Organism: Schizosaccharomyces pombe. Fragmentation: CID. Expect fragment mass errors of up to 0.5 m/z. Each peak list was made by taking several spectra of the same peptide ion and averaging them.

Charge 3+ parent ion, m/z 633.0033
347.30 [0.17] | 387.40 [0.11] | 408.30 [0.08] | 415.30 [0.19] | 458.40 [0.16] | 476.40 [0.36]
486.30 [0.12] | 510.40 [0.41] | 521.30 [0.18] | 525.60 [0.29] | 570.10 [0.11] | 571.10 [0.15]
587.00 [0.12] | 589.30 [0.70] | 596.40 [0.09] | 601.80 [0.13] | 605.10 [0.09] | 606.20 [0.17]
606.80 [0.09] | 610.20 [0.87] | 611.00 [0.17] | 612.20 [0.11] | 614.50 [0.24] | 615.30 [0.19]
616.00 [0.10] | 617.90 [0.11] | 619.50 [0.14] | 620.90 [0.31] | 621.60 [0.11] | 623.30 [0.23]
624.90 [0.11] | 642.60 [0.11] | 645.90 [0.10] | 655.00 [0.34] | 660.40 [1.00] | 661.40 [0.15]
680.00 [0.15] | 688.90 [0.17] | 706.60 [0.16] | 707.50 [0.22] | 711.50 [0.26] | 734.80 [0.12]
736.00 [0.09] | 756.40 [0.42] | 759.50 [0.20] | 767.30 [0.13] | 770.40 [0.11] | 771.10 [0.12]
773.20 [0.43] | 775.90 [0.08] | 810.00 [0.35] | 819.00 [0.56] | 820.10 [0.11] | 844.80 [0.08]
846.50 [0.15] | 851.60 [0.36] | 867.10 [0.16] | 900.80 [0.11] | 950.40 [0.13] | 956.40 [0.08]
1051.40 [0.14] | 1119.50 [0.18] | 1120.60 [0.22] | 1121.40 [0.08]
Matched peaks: y3 at 347.30, b3 at 408.30, y4 at 476.40, b4 at 521.30, b11++ at 570.10, y5 at 589.30, b12++ at 619.50, b13++ at 655.00, y6 at 660.40, y6 iso1 at 661.40, y14++ at 688.90, b6 at 707.50, b14++ at 711.50, y7 at 759.50, b15++ at 775.90, y16++ at 819.00, y8 at 846.50, y10-H2O at 956.40, b10 at 1051.40
ID: IFFLGEDTGASVALESLK (99%)
Modifications: none | Formula: C87H137N19O28 | Calculated monoisotopic mass: 1895.9880 Da | From protein: Uncharacterized protein C8F11.08c (SPAC8F11.08c, Q9UT29) | Taxon: Schizosaccharomyces pombe | Residues the ladder does not order: I1-F2, G5-E6, D7-A10, S16-K18